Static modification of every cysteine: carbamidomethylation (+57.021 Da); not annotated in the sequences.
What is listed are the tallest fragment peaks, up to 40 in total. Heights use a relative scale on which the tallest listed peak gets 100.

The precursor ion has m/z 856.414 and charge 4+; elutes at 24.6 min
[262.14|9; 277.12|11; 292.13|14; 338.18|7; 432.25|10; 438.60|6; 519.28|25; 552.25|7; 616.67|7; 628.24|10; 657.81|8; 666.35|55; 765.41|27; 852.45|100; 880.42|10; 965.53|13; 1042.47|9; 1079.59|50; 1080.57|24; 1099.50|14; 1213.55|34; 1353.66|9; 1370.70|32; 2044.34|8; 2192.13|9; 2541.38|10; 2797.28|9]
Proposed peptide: VTHPISEDYGNVFEYGMIYQNLSVFSGLDK
Est. probability: 90%
Theoretical neutral mass: 3421.6177 Da | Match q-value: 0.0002 | Neutral mass: 3421.627 Da | Order not shown by the fragments: V1-H3, P4-Y9, V12-I18, Y19-Q20, G27-L28, D29-K30
Labelled peaks:
  262.14 y2
  277.12 int(FE)
  292.13 int(YQ)
  338.18 b3
  432.25 y4
  519.28 y5
  666.35 y6
  765.41 y7
  852.45 y8
  965.53 y9
  1042.47 b9
  1079.59 y10
  1099.50 b10
  1213.55 b11
  1353.66 y12-NH3
  1370.70 y12

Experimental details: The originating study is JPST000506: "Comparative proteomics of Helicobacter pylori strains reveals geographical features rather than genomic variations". Sample details: organism: Helicobacter pylori. For digestion, trypsin was used.